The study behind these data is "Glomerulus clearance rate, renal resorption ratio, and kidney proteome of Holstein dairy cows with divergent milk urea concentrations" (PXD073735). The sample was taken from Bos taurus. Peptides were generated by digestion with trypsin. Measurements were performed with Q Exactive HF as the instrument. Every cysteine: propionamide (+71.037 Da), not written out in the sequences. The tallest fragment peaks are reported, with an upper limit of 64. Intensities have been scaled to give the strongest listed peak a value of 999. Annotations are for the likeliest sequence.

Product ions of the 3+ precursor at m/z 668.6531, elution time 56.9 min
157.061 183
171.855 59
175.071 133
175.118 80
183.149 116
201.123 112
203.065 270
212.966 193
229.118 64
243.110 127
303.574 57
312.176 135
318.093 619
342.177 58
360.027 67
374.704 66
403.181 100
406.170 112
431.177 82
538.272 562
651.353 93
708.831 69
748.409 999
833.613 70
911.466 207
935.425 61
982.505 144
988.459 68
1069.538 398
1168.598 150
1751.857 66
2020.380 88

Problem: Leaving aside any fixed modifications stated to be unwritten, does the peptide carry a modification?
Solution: Nope.

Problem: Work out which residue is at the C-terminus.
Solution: Arginine [R].

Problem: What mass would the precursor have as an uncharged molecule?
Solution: 2002.937 Da, i.e. (m/z − 1.00728) × 3.

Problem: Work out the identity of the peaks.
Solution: 175.12 [y1] | 312.18 [y2] | 538.27 [y4] | 651.35 [y5] | 748.41 [y6] | 374.70 [y6^2+] | 911.47 [y7] | 982.51 [y8] | 1069.54 [y9] | 1168.60 [y10] | 203.07 [b2] | 318.09 [b3] | 431.18 [b4] | 175.07 [a2] | 403.18 [a4] | 201.12 [DI-CO internal] | 229.12 [DI internal] | 243.11 [NQ internal] | 342.18 [NQV internal] | 406.17 [YNQ internal]

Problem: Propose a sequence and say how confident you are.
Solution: SDDIYNQVSAYPLPEHR - 0.99

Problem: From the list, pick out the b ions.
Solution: b2, b3 and b4.